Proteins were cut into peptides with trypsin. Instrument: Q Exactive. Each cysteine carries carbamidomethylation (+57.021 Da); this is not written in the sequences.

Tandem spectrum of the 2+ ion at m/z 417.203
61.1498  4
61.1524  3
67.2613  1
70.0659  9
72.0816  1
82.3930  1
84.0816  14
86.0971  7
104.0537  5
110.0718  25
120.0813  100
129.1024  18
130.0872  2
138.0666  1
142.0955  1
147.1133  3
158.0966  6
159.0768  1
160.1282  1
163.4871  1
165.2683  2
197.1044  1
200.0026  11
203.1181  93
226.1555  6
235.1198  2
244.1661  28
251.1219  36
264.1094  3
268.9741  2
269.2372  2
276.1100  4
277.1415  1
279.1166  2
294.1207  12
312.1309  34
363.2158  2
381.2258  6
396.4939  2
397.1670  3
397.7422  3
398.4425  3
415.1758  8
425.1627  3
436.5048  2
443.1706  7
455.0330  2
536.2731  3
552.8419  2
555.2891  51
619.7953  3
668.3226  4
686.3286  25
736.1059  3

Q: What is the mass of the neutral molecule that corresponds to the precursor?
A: 832.391 Da, the result of (m/z minus 1.00728) times 2.

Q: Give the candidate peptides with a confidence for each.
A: FMSSHPK - 0.99

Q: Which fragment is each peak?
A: {"120.0813": "imm(F)", "555.2891": "y5", "251.1219": "a2", "312.1309": "int(SSH)", "244.1661": "y2", "110.0718": "imm(H)", "686.3286": "y6", "129.1024": "y1-H2O", "84.0816": "imm(K-NH3)", "294.1207": "int(SSH-H2O)", "70.0659": "imm(P)", "443.1706": "int(MSSH)", "226.1555": "y2-H2O", "381.2258": "y3", "104.0537": "imm(M)", "668.3226": "y6-H2O", "147.1133": "y1", "279.1166": "b2", "363.2158": "y3-H2O", "130.0872": "y1-NH3", "235.1198": "int(HP)"}

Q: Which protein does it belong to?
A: tRNA-2-methylthio-N(6)-dimethylallyladenosine synthase (miaB, A0A0B7GV77, Treponema phagedenis), residues 245 to 251; the same sequence is also encoded elsewhere (other genes: 3).

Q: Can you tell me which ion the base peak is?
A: That peak, m/z 120.0813, is imm(F): the immonium ion of phenylalanine.

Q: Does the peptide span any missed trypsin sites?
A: Zero.